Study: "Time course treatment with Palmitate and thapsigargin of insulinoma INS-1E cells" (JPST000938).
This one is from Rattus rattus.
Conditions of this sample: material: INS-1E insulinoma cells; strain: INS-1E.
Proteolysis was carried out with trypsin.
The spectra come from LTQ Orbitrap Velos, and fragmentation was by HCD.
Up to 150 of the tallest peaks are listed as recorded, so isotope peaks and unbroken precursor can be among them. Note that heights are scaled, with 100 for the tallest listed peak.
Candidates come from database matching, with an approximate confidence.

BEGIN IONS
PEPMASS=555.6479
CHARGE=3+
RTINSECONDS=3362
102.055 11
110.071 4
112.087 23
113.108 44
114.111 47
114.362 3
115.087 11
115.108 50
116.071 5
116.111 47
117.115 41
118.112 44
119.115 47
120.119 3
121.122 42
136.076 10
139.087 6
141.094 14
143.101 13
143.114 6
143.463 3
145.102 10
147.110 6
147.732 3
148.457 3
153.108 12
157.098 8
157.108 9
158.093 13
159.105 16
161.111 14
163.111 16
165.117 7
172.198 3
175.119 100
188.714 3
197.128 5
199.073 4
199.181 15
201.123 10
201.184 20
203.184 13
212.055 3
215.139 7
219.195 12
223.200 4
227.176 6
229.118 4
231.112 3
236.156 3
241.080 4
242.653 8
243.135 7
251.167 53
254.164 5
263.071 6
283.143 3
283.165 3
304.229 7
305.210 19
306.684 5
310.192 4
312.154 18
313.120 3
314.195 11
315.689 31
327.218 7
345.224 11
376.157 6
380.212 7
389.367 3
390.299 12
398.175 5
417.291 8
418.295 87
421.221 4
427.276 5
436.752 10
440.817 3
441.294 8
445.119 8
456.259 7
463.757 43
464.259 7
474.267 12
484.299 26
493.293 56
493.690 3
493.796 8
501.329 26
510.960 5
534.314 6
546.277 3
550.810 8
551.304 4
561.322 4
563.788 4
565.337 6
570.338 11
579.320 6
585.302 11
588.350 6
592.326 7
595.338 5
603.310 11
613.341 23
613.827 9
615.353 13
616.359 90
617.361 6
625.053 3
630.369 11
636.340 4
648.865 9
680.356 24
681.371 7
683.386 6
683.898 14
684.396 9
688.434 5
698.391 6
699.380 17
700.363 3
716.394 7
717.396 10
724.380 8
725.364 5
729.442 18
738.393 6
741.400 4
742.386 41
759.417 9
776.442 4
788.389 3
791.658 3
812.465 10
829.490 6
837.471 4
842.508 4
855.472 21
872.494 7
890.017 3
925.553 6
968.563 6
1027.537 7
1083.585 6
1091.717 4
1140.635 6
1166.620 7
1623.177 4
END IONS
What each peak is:
  175.12 y1
  616.36 b3-CH4SO
  418.30 b1
  493.29 y8^2
  251.17 y4^2
  115.11 reporter
  114.11 reporter
  116.11 reporter
  119.12 reporter
  118.11 reporter
  113.11 reporter
  121.12 reporter
  117.12 reporter
  742.39 y6-NH3
  315.69 y5^2
  501.33 y4
  484.30 y4-NH3
  680.36 b3
  112.09 imm. R-NH3
  613.34 y5-NH3
  855.47 y7-NH3
  305.21 whole tag
  729.44 b4-CH4SO
  199.18 internal LL-CO
  158.09 y1-NH3
  390.30 a1
  630.37 y5
  314.20 y2-NH3
  102.06 imm. E
  201.12 internal DL-CO
  436.75 y7^2
  759.42 y6
  157.11 y1-H2O
  242.65 y4-NH3^2
  550.81 y9^2
  493.80 y8^2 isotope
  243.14 internal LE
  872.49 y7
  380.21 y6^2
  456.26 internal EGLR
  215.14 internal LE-CO
  327.22 internal GLR
  681.37 b3 isotope
  227.18 internal LL
  263.07 internal M(ox)D
  534.31 prec-CH4SO^3
  565.34 b2
  376.16 internal M(ox)DL
  1083.59 y9-NH3
  968.56 y8-NH3
  617.36 b3-CH4SO isotope
  427.28 y3-NH3
  306.68 y5-H2O^2
  229.12 internal DL
  741.40 y6-H2O
  551.30 y9^2 isotope
  120.12 reporter
Top candidate: (itraq8)-LM(ox)DLLEEGLRR
ID confidence: almost certain
Also possible: none close
Elemental formula: C64[13C]7H125N20[15N]O22S; Monoisotopic mass: 1663.9234 Da; Precursor error: -0.9 ppm; Bonds covered: 8 of 10; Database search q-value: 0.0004; Protein match: Arginine--tRNA ligase, cytoplasmic (Rars1, P40329); Protein positions: 462-472; Observed mass: 1663.922 Da; Order not shown by the fragments: G8-R10